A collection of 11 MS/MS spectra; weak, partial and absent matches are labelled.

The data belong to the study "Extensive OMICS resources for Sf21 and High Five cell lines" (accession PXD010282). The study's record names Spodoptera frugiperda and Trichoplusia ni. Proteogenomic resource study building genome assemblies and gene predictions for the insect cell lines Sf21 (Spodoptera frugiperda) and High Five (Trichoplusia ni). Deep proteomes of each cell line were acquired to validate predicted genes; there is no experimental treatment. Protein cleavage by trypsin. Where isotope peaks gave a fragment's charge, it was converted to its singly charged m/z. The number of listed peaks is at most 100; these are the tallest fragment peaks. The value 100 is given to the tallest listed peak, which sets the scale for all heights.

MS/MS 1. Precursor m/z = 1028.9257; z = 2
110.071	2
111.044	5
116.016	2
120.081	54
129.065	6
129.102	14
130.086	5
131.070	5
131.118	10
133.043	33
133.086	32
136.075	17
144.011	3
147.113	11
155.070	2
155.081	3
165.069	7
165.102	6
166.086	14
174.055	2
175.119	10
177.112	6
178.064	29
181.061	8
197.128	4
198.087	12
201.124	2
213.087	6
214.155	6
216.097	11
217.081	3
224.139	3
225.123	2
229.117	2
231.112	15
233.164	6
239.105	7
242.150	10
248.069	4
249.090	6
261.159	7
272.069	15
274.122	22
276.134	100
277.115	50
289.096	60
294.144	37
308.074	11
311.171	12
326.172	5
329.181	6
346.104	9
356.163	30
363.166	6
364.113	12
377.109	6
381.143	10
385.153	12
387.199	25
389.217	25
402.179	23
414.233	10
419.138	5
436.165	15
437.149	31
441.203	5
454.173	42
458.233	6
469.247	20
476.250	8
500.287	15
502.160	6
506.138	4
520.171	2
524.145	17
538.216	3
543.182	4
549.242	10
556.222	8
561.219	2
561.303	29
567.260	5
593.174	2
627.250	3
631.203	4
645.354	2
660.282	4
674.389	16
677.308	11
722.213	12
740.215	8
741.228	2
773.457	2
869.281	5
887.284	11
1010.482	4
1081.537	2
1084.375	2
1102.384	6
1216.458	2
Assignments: 166.086 [y1]; 294.144 [y2]; 454.173 [y3]; 567.260 [y4]; 217.081 [b2]; 364.113 [b3]; 524.145 [b4]; 740.215 [b6]; 887.284 [b7]; 1102.384 [b9]; 276.134 [y2-H2O]; 277.115 [y2-NH3]; 436.165 [y3-H2O]; 437.149 [y3-NH3]; 346.104 [b3-H2O]; 506.138 [b4-H2O]; 593.174 [b5-H2O]; 722.213 [b6-H2O]; 869.281 [b7-H2O]; 1084.375 [b9-H2O]; 311.171 [internal-SQI-H2O]; 329.181 [internal-SQI]; 363.166 [internal-FSQ]; 377.109 [internal-C(+57.02)SE]; 389.217 [internal-QIF]; 402.179 [internal-QLC(+57.02)]; 476.250 [internal-FSQI]; 120.081 [immonium F]; 133.043 [immonium C(cam)]
Possible identities:
1. DTM(+15.99)C(+57.02)SEFSQIFQLC(+57.02)QF (confident)
Chemical formula: C88H129N21O30S3; Matched intensity: 46%; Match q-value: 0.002

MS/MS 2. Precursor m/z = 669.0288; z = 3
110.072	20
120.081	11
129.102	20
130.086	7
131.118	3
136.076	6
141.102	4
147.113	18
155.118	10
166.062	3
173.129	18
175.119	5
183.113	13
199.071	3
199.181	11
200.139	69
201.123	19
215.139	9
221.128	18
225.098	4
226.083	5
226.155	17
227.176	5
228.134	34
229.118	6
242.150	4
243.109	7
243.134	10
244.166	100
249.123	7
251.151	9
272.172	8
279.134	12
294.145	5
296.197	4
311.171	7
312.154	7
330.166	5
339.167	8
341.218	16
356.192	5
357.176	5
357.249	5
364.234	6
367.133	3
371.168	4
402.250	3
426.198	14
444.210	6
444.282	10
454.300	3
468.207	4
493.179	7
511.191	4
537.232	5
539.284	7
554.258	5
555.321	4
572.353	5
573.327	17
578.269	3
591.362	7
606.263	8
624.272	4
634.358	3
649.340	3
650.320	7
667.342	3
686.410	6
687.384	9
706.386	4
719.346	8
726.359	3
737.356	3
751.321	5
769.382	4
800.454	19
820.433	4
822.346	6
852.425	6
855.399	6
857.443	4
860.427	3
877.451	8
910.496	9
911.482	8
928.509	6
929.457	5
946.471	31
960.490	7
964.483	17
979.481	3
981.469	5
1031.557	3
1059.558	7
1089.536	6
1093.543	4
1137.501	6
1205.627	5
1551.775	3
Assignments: 147.113 [y1]; 244.166 [y2]; 357.249 [y3]; 444.282 [y4]; 573.327 [y5]; 686.410 [y6]; 800.454 [y7]; 928.509 [y8]; 1551.775 [y14]; 228.134 [b2]; 341.218 [b3]; 454.300 [b4]; 591.362 [b5]; 706.386 [b6]; 820.433 [b7]; 877.451 [b8]; 964.483 [b9]; 539.284 [b10++]; 1205.627 [b11]; 129.102 [y1-H2O]; 130.086 [y1-NH3]; 226.155 [y2-H2O]; 555.321 [y5-H2O]; 910.496 [y8-H2O]; 911.482 [y8-NH3]; 860.427 [b8-NH3]; 946.471 [b9-H2O]; 1059.558 [b10-H2O]; 200.139 [a2]; 173.129 [internal-SI-CO]; 183.113 [internal-SI-H2O]; 199.181 [internal-LI-CO]; 201.123 [internal-SI]; 215.139 [internal-IE-CO]; 227.176 [internal-LI]; 242.150 [internal-IQ]; 243.109 [internal-QN]; 243.134 [internal-IE]; 251.151 [internal-IH]; 312.154 [internal-IES-H2O]; 330.166 [internal-IES]; 339.167 [internal-NIE-H2O]; 356.192 [internal-IQN]; 357.176 [internal-NIE]; 364.234 [internal-IIH]; 444.210 [internal-NIES]; 110.072 [immonium H]
Possible identities:
1. NLIIHN(+0.98)NGSIQNIESIPK (leaning)
2. NLIIHNN(+0.98)GSIQNIESIPK (doubtful)
The doubt is over which residue is modified.

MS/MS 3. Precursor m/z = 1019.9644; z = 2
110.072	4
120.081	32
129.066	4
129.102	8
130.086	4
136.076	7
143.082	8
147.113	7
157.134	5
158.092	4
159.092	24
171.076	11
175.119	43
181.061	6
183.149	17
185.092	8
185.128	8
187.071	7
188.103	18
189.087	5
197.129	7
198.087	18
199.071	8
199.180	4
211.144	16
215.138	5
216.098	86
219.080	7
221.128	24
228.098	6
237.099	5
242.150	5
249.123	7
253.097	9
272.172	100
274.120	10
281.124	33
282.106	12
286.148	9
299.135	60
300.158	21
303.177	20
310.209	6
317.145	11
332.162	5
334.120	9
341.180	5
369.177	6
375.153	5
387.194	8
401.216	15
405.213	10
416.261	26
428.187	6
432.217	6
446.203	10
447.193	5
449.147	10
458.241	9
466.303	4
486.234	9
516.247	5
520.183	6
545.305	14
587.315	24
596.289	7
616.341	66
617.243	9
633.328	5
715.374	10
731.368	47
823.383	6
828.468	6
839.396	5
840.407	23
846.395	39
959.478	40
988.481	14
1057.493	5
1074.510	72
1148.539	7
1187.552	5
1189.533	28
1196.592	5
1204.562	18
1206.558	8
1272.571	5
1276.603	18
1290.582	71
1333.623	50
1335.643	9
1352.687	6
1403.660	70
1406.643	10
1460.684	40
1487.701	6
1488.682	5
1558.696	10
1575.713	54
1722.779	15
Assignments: 175.119 [y1]; 303.177 [y2]; 416.261 [y3]; 545.305 [y4]; 616.341 [y5]; 731.368 [y6]; 846.395 [y7]; 959.478 [y8]; 1074.510 [y9]; 1189.533 [y10]; 1290.582 [y11]; 1403.660 [y12]; 1460.684 [y13]; 1575.713 [y14]; 1722.779 [y15]; 216.098 [b2]; 317.145 [b3]; 158.092 [y1-NH3]; 286.148 [y2-NH3]; 1272.571 [y11-H2O]; 1558.696 [y14-NH3]; 198.087 [b2-H2O]; 199.071 [b2-NH3]; 299.135 [b3-H2O]; 446.203 [b4-H2O]; 188.103 [a2]; 187.071 [internal-DA]; 197.129 [internal-LT-H2O]; 215.138 [internal-LT]; 221.128 [internal-TF-CO]; 242.150 [internal-IQ]; 249.123 [internal-TF]; 120.081 [immonium F]
Possible identities:
1. NTTFN(+0.98)GLTDDIDDAEIQR (confident)
Chemical formula: C84H131N23O36; Matched intensity: 57%; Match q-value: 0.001; Taxon: Spodoptera frugiperda

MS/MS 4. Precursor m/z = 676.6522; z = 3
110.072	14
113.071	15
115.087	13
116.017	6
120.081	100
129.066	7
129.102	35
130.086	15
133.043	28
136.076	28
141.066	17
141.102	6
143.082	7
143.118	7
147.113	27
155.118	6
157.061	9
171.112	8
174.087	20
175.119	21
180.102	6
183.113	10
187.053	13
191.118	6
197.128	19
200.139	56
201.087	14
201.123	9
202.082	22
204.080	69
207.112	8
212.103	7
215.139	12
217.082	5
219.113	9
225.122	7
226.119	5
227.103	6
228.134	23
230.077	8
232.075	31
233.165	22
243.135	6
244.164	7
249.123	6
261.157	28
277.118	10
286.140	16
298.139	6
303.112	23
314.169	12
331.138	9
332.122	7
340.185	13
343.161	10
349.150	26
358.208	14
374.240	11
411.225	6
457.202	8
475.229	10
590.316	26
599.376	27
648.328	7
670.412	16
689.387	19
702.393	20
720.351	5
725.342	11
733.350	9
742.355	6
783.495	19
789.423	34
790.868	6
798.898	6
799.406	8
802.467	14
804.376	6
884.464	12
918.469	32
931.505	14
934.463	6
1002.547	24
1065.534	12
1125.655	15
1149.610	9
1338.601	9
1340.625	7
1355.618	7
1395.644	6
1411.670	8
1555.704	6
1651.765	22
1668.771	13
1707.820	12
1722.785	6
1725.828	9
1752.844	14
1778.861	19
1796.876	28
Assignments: 147.113 [y1]; 261.157 [y2]; 358.208 [y3]; 349.150 [y6++]; 742.355 [y14++]; 798.898 [y15++]; 1725.828 [y16]; 1796.876 [y17]; 934.463 [y18++]; 232.075 [b2]; 303.112 [b3]; 129.102 [y1-H2O]; 130.086 [y1-NH3]; 1395.644 [y13-NH3]; 733.350 [y14-H2O++]; 1707.820 [y16-H2O]; 1778.861 [y17-H2O]; 133.043 [a1]; 204.080 [a2]; 314.169 [internal-AEI]; 120.081 [immonium F]; 799.406 [y15++ M+1]
Possible identities:
1. C(+57.02)AAEIASLTGIPFETAPNK, carrying a calcium ion in place of two protons (+37.947 Da) at an undetermined site (tentative)
2. C(+57.02)AAEIASITGIPFETAPNK and a calcium ion in place of two protons (+37.947 Da), position not fixed by the fragments (tentative)
The I/L forms fit the peaks equally well.

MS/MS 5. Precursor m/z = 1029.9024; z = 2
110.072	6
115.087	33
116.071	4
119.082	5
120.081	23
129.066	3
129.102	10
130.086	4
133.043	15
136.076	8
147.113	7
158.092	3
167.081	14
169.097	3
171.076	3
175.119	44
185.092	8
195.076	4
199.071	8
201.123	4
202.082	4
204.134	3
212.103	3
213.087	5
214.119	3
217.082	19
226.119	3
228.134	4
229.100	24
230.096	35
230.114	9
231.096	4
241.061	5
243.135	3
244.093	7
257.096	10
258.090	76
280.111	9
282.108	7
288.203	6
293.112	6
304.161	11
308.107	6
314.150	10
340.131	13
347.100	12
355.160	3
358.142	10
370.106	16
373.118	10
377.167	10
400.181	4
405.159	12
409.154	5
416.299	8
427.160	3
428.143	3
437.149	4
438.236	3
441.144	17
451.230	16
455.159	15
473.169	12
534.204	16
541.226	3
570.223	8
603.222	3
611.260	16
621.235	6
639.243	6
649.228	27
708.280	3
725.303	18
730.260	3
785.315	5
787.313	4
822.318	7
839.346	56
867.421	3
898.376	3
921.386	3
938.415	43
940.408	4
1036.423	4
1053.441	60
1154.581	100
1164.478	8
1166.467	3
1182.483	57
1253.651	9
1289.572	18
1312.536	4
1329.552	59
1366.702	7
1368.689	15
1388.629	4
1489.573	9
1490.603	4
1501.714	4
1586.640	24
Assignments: 175.119 [y1]; 304.161 [y2]; 451.230 [y3]; 611.260 [y4]; 725.303 [y5]; 839.346 [y6]; 938.415 [y7]; 1053.441 [y8]; 1182.483 [y9]; 1329.552 [y10]; 1489.573 [y11]; 1586.640 [y12]; 257.096 [b2]; 358.142 [b3]; 473.169 [b4]; 570.223 [b5]; 158.092 [y1-NH3]; 708.280 [y5-NH3]; 822.318 [y6-NH3]; 921.386 [y7-NH3]; 1036.423 [y8-NH3]; 1164.478 [y9-H2O]; 1312.536 [y10-NH3]; 785.315 [y12-NH3++]; 340.131 [b3-H2O]; 455.159 [b4-H2O]; 229.100 [a2]; 185.092 [internal-DP-CO]; 199.071 [internal-TD-H2O]; 213.087 [internal-DP]; 214.119 [internal-VN]; 217.082 [internal-TD]; 230.096 [internal-PC(+57.02)-CO]; 258.090 [internal-PC(+57.02)]; 280.111 [internal-C(+57.02)F-CO]; 308.107 [internal-C(+57.02)F]; 373.118 [internal-DPC(+57.02)]; 405.159 [internal-PC(+57.02)F]; 437.149 [internal-C(+57.02)FE]; 534.204 [internal-PC(+57.02)FE]; 649.228 [internal-PC(+57.02)FED]; 120.081 [immonium F]; 133.043 [immonium C(cam)]
Possible identities:
1. C(+39.99)ITDPC(+57.02)FEDVNNC(+57.02)FER (leaning)

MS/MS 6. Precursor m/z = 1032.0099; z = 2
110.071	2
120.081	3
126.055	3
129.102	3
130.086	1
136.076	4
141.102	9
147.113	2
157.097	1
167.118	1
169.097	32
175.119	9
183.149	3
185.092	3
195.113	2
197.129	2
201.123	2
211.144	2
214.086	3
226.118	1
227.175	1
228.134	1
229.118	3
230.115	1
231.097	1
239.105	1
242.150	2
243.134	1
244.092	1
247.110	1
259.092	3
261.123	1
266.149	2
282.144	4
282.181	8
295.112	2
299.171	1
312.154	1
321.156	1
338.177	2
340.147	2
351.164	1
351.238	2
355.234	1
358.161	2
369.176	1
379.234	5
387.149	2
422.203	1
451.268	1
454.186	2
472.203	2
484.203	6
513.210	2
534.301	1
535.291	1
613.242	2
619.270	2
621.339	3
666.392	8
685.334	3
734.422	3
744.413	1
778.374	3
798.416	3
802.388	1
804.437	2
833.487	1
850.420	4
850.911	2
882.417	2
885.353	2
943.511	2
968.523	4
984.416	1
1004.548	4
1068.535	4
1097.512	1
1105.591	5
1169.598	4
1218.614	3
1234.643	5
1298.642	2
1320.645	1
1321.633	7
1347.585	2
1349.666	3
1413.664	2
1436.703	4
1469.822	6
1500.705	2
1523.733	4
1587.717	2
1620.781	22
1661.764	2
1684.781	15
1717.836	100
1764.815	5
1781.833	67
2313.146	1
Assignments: 175.119 [y1]; 451.268 [y3]; 685.334 [y5]; 798.416 [y6]; 1169.598 [y10]; 1298.642 [y11]; 1413.664 [y12]; 1500.705 [y13]; 1587.717 [y14]; 1684.781 [y15]; 1781.833 [y16]; 169.097 [b2]; 282.181 [b3]; 379.234 [b4]; 321.156 [y2-NH3]; 534.301 [y4-CH4SO]; 621.339 [y5-CH4SO]; 734.422 [y6-CH4SO]; 833.487 [y7-CH4SO]; 1004.548 [y9-CH4SO]; 1105.591 [y10-CH4SO]; 1234.643 [y11-CH4SO]; 1349.666 [y12-CH4SO]; 1436.703 [y13-CH4SO]; 1523.733 [y14-CH4SO]; 1620.781 [y15-CH4SO]; 1717.836 [y16-CH4SO]; 1764.815 [y16-NH3]; 882.417 [y16-H2O++]; 141.102 [a2]; 351.238 [a4]; 282.144 [internal-PPS]; 369.176 [internal-PPSS]; 387.149 [internal-PSSD]; 484.203 [internal-PPSSD]; 613.242 [internal-PPSSDE]; 136.076 [immonium Y]
Possible identities:
1. PALPPSSDETGNVLSM(+15.99)IYR (confident)
Chemical formula: C89H143N23O31S; Matched intensity: 72%; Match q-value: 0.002

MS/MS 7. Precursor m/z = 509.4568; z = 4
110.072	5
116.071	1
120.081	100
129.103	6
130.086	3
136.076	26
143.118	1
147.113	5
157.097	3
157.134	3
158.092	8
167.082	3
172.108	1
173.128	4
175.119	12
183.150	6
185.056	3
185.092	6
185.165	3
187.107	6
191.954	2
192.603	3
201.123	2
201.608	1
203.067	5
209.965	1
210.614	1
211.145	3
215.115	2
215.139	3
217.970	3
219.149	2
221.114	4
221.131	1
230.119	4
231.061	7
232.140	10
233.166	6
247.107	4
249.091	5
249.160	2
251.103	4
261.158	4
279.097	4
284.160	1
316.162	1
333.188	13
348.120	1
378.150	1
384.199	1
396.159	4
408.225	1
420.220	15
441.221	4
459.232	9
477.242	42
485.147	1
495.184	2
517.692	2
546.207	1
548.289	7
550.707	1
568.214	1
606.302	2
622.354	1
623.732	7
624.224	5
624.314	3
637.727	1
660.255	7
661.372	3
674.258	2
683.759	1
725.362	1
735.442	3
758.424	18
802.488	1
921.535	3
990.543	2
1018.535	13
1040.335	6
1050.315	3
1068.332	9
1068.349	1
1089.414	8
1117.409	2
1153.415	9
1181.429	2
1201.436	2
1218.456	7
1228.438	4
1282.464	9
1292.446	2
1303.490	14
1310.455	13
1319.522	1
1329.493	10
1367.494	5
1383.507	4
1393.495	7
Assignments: 175.119 [y1]; 232.140 [y2]; 333.188 [y3]; 420.220 [y4]; 210.614 [y4++]; 477.242 [y5]; 624.314 [y6]; 725.362 [y7]; 1068.332 [b8]; 1310.455 [b10]; 158.092 [y1-NH3]; 215.115 [y2-NH3]; 316.162 [y3-NH3]; 201.608 [y4-H2O++]; 459.232 [y5-H2O]; 230.119 [y5-H2O++]; 606.302 [y6-H2O]; 1050.315 [b8-H2O]; 1117.409 [b9-CH4SO]; 1292.446 [b10-H2O]; 1393.495 [b11-H2O]; 249.091 [a2]; 1040.335 [a8]; 1282.464 [a10]; 120.081 [immonium F]; 136.076 [immonium Y]
Possible identities:
1. M(+15.99)EENEFYAIETFGSTGR with a calcium ion in place of two protons (+37.947 Da) (unlocalised) (fairly confident)

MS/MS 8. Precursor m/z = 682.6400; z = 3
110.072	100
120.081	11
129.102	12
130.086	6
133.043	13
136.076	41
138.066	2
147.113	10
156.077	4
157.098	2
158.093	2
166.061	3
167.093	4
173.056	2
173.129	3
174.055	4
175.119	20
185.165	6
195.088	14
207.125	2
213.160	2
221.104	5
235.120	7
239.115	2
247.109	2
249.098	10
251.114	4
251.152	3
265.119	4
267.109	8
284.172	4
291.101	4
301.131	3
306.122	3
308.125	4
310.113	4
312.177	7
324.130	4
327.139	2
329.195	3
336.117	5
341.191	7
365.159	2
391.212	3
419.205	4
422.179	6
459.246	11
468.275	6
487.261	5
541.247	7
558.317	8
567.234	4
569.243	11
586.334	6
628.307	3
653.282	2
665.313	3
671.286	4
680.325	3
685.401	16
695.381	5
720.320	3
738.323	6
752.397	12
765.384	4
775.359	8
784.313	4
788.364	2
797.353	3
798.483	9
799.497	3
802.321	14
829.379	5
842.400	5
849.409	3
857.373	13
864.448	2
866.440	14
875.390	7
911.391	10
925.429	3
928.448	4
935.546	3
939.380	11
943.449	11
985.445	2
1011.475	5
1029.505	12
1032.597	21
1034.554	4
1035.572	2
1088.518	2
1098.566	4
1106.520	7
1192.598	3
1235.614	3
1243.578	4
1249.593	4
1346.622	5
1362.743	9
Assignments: 147.113 [y1]; 284.172 [y2]; 341.191 [y3]; 842.400 [y8]; 943.449 [y9]; 1106.520 [y10]; 1243.578 [y11]; 738.323 [y13++]; 195.088 [b2]; 310.113 [b3]; 671.286 [b6]; 802.321 [b7]; 939.380 [b8]; 129.102 [y1-H2O]; 130.086 [y1-NH3]; 925.429 [y9-H2O]; 327.139 [b6-H2O++]; 784.313 [b7-H2O]; 167.093 [a2]; 911.391 [a8]; 110.072 [immonium H]; 136.076 [immonium Y]
Possible identities:
1. HGDM(+15.99)LTMHYTGTLDDGHK isolated at M+1 (fairly confident)
Chemical formula: C85H129N25O30S2; Matched intensity: 40%; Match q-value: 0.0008; Taxon: Spodoptera frugiperda

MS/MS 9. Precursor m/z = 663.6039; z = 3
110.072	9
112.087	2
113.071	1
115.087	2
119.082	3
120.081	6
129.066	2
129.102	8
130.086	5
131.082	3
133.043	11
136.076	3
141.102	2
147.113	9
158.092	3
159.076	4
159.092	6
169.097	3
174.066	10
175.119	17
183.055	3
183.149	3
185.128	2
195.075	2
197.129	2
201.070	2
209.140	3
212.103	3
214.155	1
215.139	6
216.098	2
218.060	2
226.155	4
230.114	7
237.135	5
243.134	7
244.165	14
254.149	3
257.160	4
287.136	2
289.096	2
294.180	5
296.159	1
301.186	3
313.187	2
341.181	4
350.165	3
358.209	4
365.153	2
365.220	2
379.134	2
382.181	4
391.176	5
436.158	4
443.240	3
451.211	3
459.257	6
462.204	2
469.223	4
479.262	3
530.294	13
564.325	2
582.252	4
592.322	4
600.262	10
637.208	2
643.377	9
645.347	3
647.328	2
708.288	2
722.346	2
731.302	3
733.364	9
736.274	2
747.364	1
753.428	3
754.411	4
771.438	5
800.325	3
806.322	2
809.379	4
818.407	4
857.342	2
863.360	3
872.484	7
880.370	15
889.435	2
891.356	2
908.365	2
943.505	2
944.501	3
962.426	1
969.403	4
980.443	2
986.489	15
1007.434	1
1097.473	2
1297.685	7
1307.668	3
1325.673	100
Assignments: 147.113 [y1]; 294.180 [y2]; 365.220 [y3]; 479.262 [y4]; 722.346 [y6]; 809.379 [y7]; 969.403 [y8]; 1097.473 [y10]; 237.135 [b2]; 469.223 [b4]; 600.262 [b5]; 731.302 [b6]; 129.102 [y1-H2O]; 130.086 [y1-NH3]; 350.165 [b3-H2O]; 451.211 [b4-H2O]; 582.252 [b5-H2O]; 209.140 [a2]; 110.072 [immonium H]; 120.081 [immonium F]; 133.043 [immonium C(cam)]
Possible identities:
1. HVMTMMC(+57.02)GAC(+57.02)SNENAFK isolated at M+1 (confident)
Chemical formula: C79H126N24O26S5; Matched intensity: 20%; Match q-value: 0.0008

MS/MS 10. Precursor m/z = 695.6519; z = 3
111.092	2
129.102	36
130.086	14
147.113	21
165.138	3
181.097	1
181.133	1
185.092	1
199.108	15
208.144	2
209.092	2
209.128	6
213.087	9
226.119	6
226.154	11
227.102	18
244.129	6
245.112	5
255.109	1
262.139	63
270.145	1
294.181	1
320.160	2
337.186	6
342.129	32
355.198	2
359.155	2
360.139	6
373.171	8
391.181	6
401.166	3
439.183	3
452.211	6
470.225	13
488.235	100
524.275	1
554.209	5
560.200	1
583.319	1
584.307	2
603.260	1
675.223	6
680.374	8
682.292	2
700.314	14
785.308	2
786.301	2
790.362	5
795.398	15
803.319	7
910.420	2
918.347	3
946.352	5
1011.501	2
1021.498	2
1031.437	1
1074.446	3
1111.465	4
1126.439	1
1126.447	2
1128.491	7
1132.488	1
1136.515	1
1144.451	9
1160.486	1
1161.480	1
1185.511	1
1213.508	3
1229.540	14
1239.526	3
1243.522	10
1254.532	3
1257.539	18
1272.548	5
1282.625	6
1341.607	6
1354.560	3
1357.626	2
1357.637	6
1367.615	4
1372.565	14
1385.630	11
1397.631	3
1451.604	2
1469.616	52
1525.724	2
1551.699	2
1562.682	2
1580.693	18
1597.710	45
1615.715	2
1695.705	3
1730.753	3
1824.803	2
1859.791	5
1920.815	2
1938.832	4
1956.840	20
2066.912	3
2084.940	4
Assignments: 147.113 [y1]; 262.139 [y2]; 391.181 [y3]; 488.235 [y4]; 603.260 [y5]; 700.314 [y6]; 1011.501 [y9]; 584.307 [y10++]; 1282.625 [y11]; 1615.715 [y13]; 1730.753 [y14]; 1859.791 [y15]; 1956.840 [y16]; 226.154 [b2]; 355.198 [b3]; 470.225 [b4]; 803.319 [b6]; 918.347 [b7]; 1074.446 [b8]; 1272.548 [b10]; 1385.630 [b11]; 1597.710 [b13]; 1938.832 [b16]; 129.102 [y1-H2O]; 130.086 [y1-NH3]; 244.129 [y2-H2O]; 245.112 [y2-NH3]; 373.171 [y3-H2O]; 208.144 [b2-H2O]; 209.128 [b2-NH3]; 337.186 [b3-H2O]; 452.211 [b4-H2O]; 227.102 [b4-NH3++]; 785.308 [b6-H2O]; 786.301 [b6-NH3]; 1254.532 [b10-H2O]; 1367.615 [b11-H2O]; 1580.693 [b13-NH3]; 1920.815 [b16-H2O]; 1357.637 [a11]; 2084.940 [prec]; 181.097 [internal-PT-H2O]; 185.092 [internal-PD-CO]; 199.108 [internal-PT]; 213.087 [internal-PD]; 342.129 [internal-PED]; 439.183 [internal-PDPE]; 524.275 [internal-PTIPD]; 554.209 [internal-PDPED]; 560.200 [internal-PEDW(+31.99)]; 675.223 [internal-PEDW(+31.99)D]
Possible identities:
1. KPEDW(+31.99)DDRPTIPDPEDK (fairly confident)
Chemical formula: C89H133N23O35; Matched intensity: 70%; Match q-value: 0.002

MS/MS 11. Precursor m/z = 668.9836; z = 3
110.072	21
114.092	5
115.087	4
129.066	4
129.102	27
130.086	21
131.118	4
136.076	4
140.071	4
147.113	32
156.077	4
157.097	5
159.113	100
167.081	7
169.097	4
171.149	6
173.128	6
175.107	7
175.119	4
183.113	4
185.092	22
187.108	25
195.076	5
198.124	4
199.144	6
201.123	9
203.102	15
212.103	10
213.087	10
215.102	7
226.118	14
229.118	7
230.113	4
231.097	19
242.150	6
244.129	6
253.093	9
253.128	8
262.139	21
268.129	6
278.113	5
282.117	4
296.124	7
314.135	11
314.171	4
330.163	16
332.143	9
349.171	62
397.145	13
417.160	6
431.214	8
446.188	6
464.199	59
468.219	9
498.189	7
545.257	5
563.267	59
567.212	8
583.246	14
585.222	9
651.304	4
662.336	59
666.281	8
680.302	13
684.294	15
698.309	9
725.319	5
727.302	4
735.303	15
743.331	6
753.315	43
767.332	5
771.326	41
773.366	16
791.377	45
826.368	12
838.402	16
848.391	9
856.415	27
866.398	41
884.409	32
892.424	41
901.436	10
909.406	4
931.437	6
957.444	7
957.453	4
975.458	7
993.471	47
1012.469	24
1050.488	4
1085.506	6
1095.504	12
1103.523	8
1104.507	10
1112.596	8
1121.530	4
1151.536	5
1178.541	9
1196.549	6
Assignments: 147.113 [y1]; 262.139 [y2]; 349.171 [y3]; 464.199 [y4]; 563.267 [y5]; 662.336 [y6]; 791.377 [y7]; 892.424 [y8]; 993.471 [y9]; 1121.530 [y10]; 187.108 [b2]; 244.129 [b3]; 468.219 [b5]; 583.246 [b6]; 684.294 [b7]; 771.326 [b8]; 884.409 [b9]; 1012.469 [b10]; 129.102 [y1-H2O]; 130.086 [y1-NH3]; 332.143 [y3-NH3]; 446.188 [y4-H2O]; 545.257 [y5-H2O]; 773.366 [y7-H2O]; 975.458 [y9-H2O]; 1103.523 [y10-H2O]; 1104.507 [y10-NH3]; 169.097 [b2-H2O]; 226.118 [b3-H2O]; 666.281 [b7-H2O]; 753.315 [b8-H2O]; 866.398 [b9-H2O]; 1095.504 [b11-H2O]; 1196.549 [b12-H2O]; 159.113 [a2]; 743.331 [a8]; 856.415 [a9]; 157.097 [internal-VG]; 171.149 [internal-VV-CO]; 173.128 [internal-SL-CO]; 175.107 [internal-TT-CO]; 183.113 [internal-SL-H2O]; 185.092 [internal-TT-H2O]; 199.144 [internal-VV]; 201.123 [internal-SL]; 203.102 [internal-TT]; 212.103 [internal-QT-H2O]; 213.087 [internal-TE-H2O]; 215.102 [internal-VD]; 229.118 [internal-EV]; 230.113 [internal-QT]; 231.097 [internal-TE]; 242.150 [internal-LQ]; 253.093 [internal-HD]; 282.117 [internal-GSH]; 314.171 [internal-VVD]; 330.163 [internal-TEV]; 397.145 [internal-GSHD]; 417.160 [internal-VDSD]; 431.214 [internal-TTEV]; 110.072 [immonium H]
Possible identities:
1. SVGSHDTSLQTTEVVDSDK (confident)
Chemical formula: C81H133N23O36; Matched intensity: 82%; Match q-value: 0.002